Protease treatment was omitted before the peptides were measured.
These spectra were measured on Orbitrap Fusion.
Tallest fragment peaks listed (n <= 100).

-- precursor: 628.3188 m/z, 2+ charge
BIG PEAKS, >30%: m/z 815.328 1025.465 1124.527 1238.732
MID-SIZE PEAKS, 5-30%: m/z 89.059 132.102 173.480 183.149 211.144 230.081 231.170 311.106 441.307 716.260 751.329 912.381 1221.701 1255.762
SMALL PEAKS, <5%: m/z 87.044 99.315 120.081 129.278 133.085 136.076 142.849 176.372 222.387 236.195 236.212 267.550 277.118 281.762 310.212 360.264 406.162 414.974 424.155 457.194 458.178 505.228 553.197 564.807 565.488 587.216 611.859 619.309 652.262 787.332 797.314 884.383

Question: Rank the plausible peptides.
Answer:
* YM(ox)FEEVPIVI: 0.99

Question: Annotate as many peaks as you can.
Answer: 132.102 = y1; 231.170 = y2; 441.307 = y4; 311.106 = b2; 458.178 = b3; 587.216 = b4; 716.260 = b5; 815.328 = b6; 912.381 = b7; 1025.465 = b8; 1124.527 = b9; 652.262 = b5-64; 751.329 = b6-64; 797.314 = b6-18; 787.332 = a6; 884.383 = a7; 619.309 = parent-18^2; 183.149 = int(PI-28); 211.144 = int(PI); 277.118 = int(FE); 310.212 = int(VPI); 406.162 = int(FEE); 424.155 = int(M(ox)FE); 505.228 = int(FEEV); 553.197 = int(M(ox)FEE); 120.081 = imm. F; 136.076 = imm. Y

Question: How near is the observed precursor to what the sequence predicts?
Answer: Calculation gives m/z 628.3176, hence an error of +1.9 ppm.

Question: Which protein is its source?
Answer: Eukaryotic translation initiation factor 3 subunit H (EIF3H, O15372), residues 196 to 205.

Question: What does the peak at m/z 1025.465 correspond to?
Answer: For m/z 1025.465, the assignment is b8: the first 8 residues (YMFEEVPI), charge 1+.

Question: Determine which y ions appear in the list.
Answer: y1, y2 and y4.